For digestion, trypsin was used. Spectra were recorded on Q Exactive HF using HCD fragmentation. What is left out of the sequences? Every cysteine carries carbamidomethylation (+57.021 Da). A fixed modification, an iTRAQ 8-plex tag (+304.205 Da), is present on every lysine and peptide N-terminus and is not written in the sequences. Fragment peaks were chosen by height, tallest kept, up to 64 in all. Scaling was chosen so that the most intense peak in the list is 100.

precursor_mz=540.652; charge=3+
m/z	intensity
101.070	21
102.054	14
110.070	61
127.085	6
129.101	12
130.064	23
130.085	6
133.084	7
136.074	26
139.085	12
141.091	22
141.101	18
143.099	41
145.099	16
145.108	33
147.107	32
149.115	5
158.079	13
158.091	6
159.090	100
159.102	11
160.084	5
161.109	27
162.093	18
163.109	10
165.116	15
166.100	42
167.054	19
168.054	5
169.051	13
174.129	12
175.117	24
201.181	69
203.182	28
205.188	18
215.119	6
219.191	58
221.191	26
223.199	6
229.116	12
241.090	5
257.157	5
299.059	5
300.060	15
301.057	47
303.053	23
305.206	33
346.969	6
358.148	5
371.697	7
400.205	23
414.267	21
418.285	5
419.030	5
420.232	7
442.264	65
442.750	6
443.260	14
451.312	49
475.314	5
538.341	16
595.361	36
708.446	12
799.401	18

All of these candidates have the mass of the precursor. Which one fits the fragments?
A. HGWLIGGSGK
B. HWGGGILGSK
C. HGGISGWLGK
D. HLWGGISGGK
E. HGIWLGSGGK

B (HWGGGILGSK). Match counts for b and y ions: 3 for A, 8 for B, 2 for C, 2 for D and 2 for E.

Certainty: almost certain
Fragment annotation:
110.07 → H immonium
159.09 → W immonium
305.21 → whole tag
371.70 → b4(2+)
400.21 → b5(2+)
414.27 → a1
442.26 → b1
451.31 → y1
538.34 → y2
595.36 → y3
708.45 → y4
799.40 → b5